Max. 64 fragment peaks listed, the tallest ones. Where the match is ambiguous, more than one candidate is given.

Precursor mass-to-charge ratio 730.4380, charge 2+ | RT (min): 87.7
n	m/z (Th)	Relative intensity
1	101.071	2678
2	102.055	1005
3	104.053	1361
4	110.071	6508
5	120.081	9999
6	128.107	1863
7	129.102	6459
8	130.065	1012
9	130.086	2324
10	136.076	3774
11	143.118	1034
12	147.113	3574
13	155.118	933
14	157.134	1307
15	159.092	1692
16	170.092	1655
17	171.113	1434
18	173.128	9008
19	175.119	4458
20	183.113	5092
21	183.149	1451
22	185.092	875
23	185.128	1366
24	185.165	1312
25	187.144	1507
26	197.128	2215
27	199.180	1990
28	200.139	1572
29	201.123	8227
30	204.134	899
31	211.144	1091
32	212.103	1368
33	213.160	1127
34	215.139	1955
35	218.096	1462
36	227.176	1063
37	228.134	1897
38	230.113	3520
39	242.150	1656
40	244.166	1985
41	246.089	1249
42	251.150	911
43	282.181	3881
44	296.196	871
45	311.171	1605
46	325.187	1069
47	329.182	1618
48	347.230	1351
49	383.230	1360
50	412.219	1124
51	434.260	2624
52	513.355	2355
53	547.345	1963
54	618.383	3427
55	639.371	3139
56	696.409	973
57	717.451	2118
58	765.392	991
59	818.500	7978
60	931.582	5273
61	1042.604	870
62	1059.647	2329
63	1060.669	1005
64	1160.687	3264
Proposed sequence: VTVTQITVALSSLK (0.99)
Modified residues: none
Calculated mass: 1458.8657 Da
Backbone bonds with an ion: 11 of 13
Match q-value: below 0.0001
Measured neutral mass: 1458.861 Da
Interpreted peaks: 101.071 (Imm-Q), 129.102 (y1-H2O), 130.086 (y1-NH3), 143.118 (int VA-CO), 147.113 (y1), 157.134 (int AL-CO), 171.113 (int VA), 173.128 (a2), 183.113 (b2-H2O), 185.128 (int AL), 187.144 (int IT-CO), 197.128 (int IT-H2O), 201.123 (b2), 212.103 (int TQ-H2O), 215.139 (int IT), 230.113 (int TQ), 242.150 (int QI), 282.181 (b3-H2O), 311.171 (int VTQ-H2O), 329.182 (int VTQ), 347.230 (y3), 383.230 (b4-H2O), 434.260 (y4), 547.345 (y5), 618.383 (y6), 717.451 (y7), 818.500 (y8), 931.582 (y9), 1042.604 (y10-NH3), 1059.647 (y10), 1160.687 (y11)

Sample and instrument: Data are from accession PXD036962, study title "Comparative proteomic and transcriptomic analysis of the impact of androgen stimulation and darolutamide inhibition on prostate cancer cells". Taxon: Homo sapiens. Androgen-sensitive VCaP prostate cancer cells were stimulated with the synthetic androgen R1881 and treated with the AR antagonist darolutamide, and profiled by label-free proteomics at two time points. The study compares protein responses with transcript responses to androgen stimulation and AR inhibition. The sample: strain: VCaP; material: prostate cancer cell line. The proteins underwent trypsin digestion. Acquired on Q Exactive Plus with HCD.